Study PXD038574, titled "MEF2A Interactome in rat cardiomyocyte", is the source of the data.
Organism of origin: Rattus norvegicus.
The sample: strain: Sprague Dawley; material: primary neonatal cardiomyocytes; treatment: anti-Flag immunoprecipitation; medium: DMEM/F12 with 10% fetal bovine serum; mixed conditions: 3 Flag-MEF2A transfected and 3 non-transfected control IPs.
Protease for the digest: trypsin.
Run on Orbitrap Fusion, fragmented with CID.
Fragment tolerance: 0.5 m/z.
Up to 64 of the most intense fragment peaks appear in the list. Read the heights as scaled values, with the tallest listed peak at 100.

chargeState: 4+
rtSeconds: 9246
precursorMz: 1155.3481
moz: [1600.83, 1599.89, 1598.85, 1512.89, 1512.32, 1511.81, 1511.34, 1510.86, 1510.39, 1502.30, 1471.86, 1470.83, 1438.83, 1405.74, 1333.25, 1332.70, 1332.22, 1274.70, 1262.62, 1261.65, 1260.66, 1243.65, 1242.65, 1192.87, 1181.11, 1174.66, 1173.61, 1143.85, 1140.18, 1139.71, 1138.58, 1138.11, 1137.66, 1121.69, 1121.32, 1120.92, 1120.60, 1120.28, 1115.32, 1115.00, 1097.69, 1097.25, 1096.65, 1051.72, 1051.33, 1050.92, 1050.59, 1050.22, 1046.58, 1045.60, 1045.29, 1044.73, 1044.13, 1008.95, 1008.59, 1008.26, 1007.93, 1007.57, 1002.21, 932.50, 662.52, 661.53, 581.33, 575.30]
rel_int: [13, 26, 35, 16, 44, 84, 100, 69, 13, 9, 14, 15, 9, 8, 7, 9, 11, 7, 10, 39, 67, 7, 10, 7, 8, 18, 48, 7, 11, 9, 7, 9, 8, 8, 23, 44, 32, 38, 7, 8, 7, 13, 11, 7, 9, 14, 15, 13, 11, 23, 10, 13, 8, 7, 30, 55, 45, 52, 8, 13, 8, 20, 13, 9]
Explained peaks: y3+ at 661.53, y3+ isotope at 662.52, b5+ at 932.50, y20+++ at 1007.57, b6+ at 1045.60, b6+ isotope at 1046.58, y21+++ at 1050.59, y13++ at 1096.65, y23+++ at 1120.28, b7+ at 1173.61, b7+ isotope at 1174.66, b8-H2O+ at 1242.65, b8+ at 1260.66, b8+ isotope at 1261.65, y16++ at 1274.70, y17++ at 1332.22, y18++ at 1405.74, b10+ at 1470.83, b10+ isotope at 1471.86, y20++ at 1510.86, b11+ at 1598.85, b11+ isotope at 1599.89
Interpretation: (itraq8)-GYEDYLQSPLQPLM(ox)DNLESQTYEVFEK(itraq8)DPIK(itraq8)
Confidence in the match: fairly confident
Mods: an iTRAQ 8-plex tag on the N-terminus, oxidation on M14, an iTRAQ 8-plex tag on K27 and an iTRAQ 8-plex tag on K31; Molecular formula: C187[13C]21H321N46[15N]3O66S; Explained intensity: 42%; Bond coverage: 11 of 30; Neutral mass: 4617.363 Da; Order taken from the database: G1-Y5, P9-L10, P12-L13, N16-E18, S19-D28, P29-K31